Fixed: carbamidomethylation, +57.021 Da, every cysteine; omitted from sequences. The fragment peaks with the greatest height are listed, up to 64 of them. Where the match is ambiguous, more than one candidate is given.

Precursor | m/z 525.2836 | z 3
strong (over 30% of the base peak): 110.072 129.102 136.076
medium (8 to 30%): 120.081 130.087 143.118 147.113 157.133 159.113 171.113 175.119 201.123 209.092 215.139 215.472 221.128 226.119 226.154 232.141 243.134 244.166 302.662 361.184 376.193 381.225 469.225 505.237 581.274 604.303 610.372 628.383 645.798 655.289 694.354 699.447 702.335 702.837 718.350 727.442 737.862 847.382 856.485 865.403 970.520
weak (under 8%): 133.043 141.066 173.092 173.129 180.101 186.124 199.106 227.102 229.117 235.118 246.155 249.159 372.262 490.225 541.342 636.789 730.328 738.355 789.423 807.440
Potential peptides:
- RLASISVENVESNR: very high
Mods: none; Formula: C64H112N22O24; Explained intensity: 22%; Bond coverage: 8 of 13; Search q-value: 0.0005
Ion assignments:
175.119  y1
302.662  y5 2+
376.193  y3
505.237  y4
541.342  b5
604.303  y5
610.372  b6-H2O
628.383  b6
699.447  a7
718.350  y6
727.442  b7
847.382  y7
856.485  b8
970.520  b9

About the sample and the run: Species of origin: Brachypodium distachyon. Sample details: material: leaf; health: healthy; extract: co-immunoprecipitation eluate, in-gel trypsin digest. Cleavage enzyme: trypsin. Measured on Q Exactive HF (HCD).